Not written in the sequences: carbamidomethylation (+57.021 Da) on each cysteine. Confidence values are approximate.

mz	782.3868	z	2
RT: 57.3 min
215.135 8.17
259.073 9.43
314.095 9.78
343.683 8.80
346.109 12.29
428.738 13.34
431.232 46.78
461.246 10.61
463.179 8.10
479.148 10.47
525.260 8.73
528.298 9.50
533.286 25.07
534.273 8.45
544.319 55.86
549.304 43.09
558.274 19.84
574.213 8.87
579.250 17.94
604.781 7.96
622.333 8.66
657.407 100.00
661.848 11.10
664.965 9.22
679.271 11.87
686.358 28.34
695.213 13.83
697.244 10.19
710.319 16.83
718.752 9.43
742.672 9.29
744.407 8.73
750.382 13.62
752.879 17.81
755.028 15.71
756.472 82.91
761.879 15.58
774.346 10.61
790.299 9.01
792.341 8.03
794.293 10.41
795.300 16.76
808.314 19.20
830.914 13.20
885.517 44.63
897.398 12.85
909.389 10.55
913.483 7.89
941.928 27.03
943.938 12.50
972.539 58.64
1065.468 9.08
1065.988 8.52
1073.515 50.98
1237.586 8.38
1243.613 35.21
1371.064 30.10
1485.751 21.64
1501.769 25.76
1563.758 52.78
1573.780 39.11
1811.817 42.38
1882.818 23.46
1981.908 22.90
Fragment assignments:
431.232,y3
544.319,y4
657.407,y5
756.472,y6
885.517,y7
972.539,y8
679.271,b6
808.314,b7
574.213,b5-H2O
790.299,b7-H2O
479.148,internal DSEM(ox)
First choice: IDSEM(ox)SEVLLQQR
Confidence: high
Next best: none found
Mods: oxidation on M5
Formula: C64H110N18O25S
Mass error: -1.3 ppm
Matched intensity: 33%
Bonds covered: 6 of 12
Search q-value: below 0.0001
Protein match: Protein sey1 (sey1, Q9UTE0)
Species: Schizosaccharomyces pombe
Precursor neutral mass: 1562.759 Da
Order not shown by the fragments: I1-M5, Q11-R13

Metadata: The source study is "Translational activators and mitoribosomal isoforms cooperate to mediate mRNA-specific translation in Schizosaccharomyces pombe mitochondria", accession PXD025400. The sample is from Schizosaccharomyces pombe 927. Anti-cMyc immunoprecipitation from mitochondria (Mg2+), short SDS-PAGE migration, Coomassie staining, in-gel trypsin digestion; nanoElute C18 Aurora column 100 min gradient, timsTOF Pro PASEF DDA, m/z 100-1700. The sample: material: mitochondria; extract: anti-cMyc immunoprecipitate. Cleaved with trypsin. Instrument used: timsTOF Pro.